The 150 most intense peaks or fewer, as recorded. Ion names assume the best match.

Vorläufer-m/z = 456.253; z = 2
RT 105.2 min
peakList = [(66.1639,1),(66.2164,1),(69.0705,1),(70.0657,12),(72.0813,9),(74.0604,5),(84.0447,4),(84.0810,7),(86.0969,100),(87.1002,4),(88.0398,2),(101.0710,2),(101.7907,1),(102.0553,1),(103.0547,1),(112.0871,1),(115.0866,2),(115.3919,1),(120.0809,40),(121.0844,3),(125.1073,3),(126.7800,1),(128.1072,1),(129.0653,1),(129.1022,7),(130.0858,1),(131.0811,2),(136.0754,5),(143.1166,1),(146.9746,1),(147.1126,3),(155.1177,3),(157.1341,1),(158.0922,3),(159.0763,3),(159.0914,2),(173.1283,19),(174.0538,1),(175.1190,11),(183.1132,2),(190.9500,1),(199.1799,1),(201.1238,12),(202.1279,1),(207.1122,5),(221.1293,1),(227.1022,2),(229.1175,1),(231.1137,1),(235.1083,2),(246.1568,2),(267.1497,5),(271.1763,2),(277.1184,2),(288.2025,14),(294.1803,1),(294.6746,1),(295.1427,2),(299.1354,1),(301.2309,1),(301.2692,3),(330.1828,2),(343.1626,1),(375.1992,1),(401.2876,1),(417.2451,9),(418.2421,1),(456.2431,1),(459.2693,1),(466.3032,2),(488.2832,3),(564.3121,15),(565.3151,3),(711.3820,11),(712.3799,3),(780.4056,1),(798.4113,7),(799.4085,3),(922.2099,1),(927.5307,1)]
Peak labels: y1 (175.1190); y2 (288.2025); y3 (417.2451); y4 (564.3121); y5 (711.3820); y6 (798.4113); b2 (201.1238); y1-NH3 (158.0922); y2-NH3 (271.1763); y6-H2O (780.4056); b2-H2O (183.1132); b3-H2O (330.1828); a2 (173.1283); internal SF-CO (207.1122); internal SF (235.1083); internal FF-CO (267.1497); internal FE (277.1184); internal FF (295.1427); imm E-H2O (84.0447); imm L/I (86.0969); imm E (102.0553); imm R-NH3 (112.0871); imm F (120.0809); imm L/I isotope (87.1002); imm F isotope (121.0844); b2 isotope (202.1279); y4 isotope (565.3151); y5 isotope (712.3799); y6 isotope (799.4085)
Rank 1: LSFFELR
P(correct): 99%
Modifications: none; Theoretical neutral mass: 910.4913 Da; Explained intensity: 72%; Bonds covered: 6 of 6; Neutral mass: 910.491 Da

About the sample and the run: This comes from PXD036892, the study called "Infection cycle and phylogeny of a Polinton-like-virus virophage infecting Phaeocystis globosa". Recorded for this sample: method: Q Exactive HF. The peptides result from digestion with trypsin. The peptide ions were fragmented by HCD.